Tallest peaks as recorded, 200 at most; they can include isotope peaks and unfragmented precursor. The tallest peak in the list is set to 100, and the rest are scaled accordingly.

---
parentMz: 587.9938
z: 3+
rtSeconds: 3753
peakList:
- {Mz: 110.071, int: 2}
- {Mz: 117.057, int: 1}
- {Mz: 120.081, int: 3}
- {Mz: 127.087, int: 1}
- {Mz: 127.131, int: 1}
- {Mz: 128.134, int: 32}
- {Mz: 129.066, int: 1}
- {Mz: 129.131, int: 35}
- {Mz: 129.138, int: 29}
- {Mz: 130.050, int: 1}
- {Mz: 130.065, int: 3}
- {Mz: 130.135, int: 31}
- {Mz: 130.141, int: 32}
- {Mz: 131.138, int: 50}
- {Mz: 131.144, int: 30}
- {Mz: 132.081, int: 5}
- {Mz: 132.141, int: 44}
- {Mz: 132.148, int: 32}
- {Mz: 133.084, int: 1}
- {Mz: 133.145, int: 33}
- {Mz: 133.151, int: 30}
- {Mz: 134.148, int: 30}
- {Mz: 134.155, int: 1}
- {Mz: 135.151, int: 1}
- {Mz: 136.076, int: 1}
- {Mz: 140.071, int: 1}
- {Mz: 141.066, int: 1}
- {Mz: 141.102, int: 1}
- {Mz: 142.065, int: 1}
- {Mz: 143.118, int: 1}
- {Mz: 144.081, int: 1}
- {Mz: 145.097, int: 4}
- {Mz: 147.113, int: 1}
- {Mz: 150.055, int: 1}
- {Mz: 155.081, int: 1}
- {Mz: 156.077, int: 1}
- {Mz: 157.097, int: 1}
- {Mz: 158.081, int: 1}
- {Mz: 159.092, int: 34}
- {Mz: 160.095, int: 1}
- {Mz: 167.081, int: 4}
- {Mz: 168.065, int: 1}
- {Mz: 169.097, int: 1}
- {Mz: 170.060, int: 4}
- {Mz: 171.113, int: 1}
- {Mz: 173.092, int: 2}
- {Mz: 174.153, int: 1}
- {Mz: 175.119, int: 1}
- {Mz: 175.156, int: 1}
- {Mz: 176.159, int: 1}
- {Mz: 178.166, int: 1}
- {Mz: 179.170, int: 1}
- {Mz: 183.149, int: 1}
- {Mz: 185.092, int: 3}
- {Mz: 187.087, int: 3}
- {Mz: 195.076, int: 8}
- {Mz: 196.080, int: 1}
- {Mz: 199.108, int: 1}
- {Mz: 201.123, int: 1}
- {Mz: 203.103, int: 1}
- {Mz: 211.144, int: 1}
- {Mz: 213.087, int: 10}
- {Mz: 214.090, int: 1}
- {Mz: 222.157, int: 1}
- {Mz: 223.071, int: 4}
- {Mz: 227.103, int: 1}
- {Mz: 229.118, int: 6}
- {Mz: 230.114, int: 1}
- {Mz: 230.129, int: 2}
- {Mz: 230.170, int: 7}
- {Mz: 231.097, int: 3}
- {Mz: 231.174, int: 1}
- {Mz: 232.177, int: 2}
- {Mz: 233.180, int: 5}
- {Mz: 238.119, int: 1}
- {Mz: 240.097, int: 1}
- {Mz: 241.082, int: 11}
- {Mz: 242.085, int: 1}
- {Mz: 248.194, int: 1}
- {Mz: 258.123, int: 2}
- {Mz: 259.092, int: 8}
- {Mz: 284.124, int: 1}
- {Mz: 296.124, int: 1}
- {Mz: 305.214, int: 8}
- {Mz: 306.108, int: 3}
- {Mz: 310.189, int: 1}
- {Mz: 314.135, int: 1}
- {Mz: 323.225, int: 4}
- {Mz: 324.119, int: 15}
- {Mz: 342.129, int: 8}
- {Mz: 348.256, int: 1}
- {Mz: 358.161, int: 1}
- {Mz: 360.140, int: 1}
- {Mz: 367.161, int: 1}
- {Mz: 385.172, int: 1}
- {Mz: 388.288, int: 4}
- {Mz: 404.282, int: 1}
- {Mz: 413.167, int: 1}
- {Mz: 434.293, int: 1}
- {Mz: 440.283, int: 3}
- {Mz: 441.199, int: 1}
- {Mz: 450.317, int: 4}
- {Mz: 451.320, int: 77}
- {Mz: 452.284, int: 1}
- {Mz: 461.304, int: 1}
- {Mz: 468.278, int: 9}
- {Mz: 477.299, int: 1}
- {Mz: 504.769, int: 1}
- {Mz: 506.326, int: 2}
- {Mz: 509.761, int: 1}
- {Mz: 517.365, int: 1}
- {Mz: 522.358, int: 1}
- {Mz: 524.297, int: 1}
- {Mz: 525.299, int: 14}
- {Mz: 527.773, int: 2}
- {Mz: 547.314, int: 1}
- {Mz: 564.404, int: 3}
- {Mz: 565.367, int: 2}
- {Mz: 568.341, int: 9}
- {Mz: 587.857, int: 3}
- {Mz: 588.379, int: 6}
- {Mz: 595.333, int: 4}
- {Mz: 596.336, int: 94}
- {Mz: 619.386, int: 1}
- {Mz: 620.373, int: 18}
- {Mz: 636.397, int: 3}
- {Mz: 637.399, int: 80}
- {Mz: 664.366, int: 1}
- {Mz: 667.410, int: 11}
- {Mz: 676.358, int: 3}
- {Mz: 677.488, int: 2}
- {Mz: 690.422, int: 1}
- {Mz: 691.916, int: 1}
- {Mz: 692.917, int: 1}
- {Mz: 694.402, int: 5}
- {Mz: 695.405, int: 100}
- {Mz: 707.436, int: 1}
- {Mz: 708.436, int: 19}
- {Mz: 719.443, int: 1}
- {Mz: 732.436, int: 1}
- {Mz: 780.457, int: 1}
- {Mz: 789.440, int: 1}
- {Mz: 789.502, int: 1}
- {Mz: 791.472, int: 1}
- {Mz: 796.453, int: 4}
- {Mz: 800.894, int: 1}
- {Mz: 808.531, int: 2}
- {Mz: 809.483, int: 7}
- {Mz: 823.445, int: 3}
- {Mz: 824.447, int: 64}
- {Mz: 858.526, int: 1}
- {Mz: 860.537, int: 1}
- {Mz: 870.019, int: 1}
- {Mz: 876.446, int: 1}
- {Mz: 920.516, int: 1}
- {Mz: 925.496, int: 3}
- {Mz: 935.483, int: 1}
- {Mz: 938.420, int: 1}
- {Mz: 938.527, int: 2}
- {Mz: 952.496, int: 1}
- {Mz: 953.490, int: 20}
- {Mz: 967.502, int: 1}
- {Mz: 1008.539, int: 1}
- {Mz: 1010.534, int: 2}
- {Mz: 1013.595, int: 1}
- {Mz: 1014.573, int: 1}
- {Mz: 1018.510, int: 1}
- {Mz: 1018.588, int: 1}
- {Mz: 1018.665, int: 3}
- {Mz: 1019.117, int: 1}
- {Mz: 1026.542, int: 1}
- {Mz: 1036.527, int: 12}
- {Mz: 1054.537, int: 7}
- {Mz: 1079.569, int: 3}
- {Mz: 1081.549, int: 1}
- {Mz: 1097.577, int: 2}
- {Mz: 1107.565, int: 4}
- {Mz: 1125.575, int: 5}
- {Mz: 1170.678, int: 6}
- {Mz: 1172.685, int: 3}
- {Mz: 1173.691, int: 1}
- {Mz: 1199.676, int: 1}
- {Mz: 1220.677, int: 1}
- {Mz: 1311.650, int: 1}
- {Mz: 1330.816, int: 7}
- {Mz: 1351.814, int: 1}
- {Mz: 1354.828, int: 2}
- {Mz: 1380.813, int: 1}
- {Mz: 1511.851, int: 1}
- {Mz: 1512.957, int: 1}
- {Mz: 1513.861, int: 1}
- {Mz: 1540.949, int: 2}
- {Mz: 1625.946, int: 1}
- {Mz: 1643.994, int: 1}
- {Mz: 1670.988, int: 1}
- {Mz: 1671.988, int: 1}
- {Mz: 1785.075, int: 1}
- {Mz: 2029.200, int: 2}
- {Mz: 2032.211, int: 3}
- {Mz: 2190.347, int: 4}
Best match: [TMTpro]-YGAVEETAWK[TMTpro] 99%
Modified residues: a TMTpro tag on the N-terminus and a TMTpro tag on K10; Mass error: +0.1 ppm; Share of listed intensity explained: 83%; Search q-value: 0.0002; Neutral mass: 1760.960 Da
Annotated peaks:
reporter: 127.131
reporter: 128.134
GA internal: 129.066
reporter: 129.131
reporter: 129.138
reporter: 130.135
reporter: 130.141
reporter: 131.138
reporter: 131.144
reporter: 132.141
reporter: 132.148
reporter: 133.145
reporter: 133.151
reporter: 134.148
reporter: 134.155
reporter: 135.151
imm(Y): 136.076
AV-CO internal: 143.118
TA-CO internal: 145.097
TA-H2O internal: 155.081
imm(W): 159.092
imm(W) iso1: 160.095
AV internal: 171.113
TA internal: 173.092
VE-CO internal: 201.123
ET-CO internal: 203.103
ET-H2O internal: 213.087
ET-H2O internal iso1: 214.090
VE internal: 229.118
AW-CO internal: 230.129
ET internal: 231.097
EE-H2O internal: 241.082
EE-H2O internal iso1: 242.085
AW internal: 258.123
EE internal: 259.092
whole tag: 305.214
EET-H2O internal: 342.129
VEE internal: 358.161
EET internal: 360.140
y1-NH3: 434.293
a1: 440.283
y1: 451.320
b1: 468.278
b2: 525.299
a3: 568.341
b3: 596.336
y2-H2O: 619.386
y2-NH3: 620.373
y2: 637.399
a4: 667.410
y3-H2O: 690.422
b4: 695.405
y3: 708.436
y4-H2O: 791.472
a5: 796.453
y4: 809.483
b5: 824.447
y5-H2O: 920.516
a6: 925.496
b6-H2O: 935.483
y5: 938.527
b6: 953.490
a7: 1026.542
b7-H2O: 1036.527
b7: 1054.537
a8: 1097.577
b8-H2O: 1107.565
b8: 1125.575
b9: 1311.650

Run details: The biological material was derived from Rattus norvegicus. Experimental condition: material: hippocampus; time: aged (70 weeks old at start); tmt mix: ethanol gavage and water gavage rats; fraction: 1. Digest: trypsin. Instrument for these spectra: Q Exactive HF.